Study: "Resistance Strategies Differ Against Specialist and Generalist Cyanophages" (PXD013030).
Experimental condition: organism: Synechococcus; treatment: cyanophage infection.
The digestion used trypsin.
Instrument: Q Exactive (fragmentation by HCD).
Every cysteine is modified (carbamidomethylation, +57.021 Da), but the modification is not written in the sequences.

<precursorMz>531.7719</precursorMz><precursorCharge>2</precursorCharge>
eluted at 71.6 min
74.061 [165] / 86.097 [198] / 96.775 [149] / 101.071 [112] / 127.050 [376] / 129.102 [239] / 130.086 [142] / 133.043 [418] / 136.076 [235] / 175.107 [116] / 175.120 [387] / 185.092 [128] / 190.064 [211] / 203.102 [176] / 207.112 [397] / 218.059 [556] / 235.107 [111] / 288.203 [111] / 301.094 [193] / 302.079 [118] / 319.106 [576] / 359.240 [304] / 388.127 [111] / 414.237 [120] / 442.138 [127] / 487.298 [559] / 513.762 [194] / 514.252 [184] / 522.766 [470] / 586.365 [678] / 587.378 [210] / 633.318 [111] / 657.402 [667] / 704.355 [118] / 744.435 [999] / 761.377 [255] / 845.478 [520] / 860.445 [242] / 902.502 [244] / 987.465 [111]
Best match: CGTSAVQAIR
Certainty: almost certain
Alternative assignments: none in contention
Elemental formula: C42H75N15O15S | Calculated monoisotopic mass: 1061.5288 Da | Intensity explained: 67% | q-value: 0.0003 | Termini: one end was not made by the enzyme | Order not fixed by the main ion series: none
What each peak is: 74.06 is immonium T, 86.10 is immonium L/I, 101.07 is immonium Q, 133.04 is a1, 175.12 is y1, 190.06 is a2, 218.06 is b2, 288.20 is y2, 301.09 is b3-H2O, 319.11 is b3, 359.24 is y3, 388.13 is b4-H2O, 414.24 is y8-H2O(2+), 487.30 is y4, 522.77 is precursor-H2O(2+), 586.37 is y5, 657.40 is y6, 744.44 is y7, 845.48 is y8, 902.50 is y9